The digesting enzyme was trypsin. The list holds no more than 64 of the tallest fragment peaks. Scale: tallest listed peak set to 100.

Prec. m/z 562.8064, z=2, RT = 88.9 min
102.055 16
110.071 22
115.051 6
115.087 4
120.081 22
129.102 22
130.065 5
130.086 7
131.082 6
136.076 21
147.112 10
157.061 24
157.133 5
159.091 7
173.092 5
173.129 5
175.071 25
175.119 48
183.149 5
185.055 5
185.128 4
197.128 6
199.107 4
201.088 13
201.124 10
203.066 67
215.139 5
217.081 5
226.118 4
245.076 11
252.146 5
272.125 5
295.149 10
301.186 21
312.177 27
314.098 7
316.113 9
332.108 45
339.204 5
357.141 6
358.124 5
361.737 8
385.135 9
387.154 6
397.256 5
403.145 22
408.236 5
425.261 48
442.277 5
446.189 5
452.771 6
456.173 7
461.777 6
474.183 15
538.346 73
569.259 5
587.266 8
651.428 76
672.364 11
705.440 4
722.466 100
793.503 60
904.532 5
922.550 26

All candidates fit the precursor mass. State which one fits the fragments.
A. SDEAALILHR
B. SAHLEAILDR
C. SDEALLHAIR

It is A, SDEAALILHR.

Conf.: 0.99
Fragment ions:
- 102.06: immonium E
- 110.07: immonium H
- 157.13: internal AL-CO
- 173.09: internal EA-CO
- 175.07: a2
- 175.12: y1
- 185.06: b2-H2O
- 185.13: internal AL
- 201.09: internal EA
- 203.07: b2
- 217.08: internal DE-CO
- 245.08: internal DE
- 272.13: internal EAA
- 295.15: y2-NH3
- 312.18: y2
- 314.10: b3-H2O
- 316.11: internal DEA
- 332.11: b3
- 361.74: y6++
- 385.14: b4-H2O
- 387.15: internal DEAA
- 397.26: y7++
- 403.15: b4
- 408.24: y3-NH3
- 425.26: y3
- 446.19: a5
- 452.77: y8-H2O++
- 456.17: b5-H2O
- 461.78: y8++
- 474.18: b5
- 538.35: y4
- 569.26: b6-H2O
- 587.27: b6
- 651.43: y5
- 705.44: y6-NH3
- 722.47: y6
- 793.50: y7
- 904.53: y8-H2O
- 922.55: y8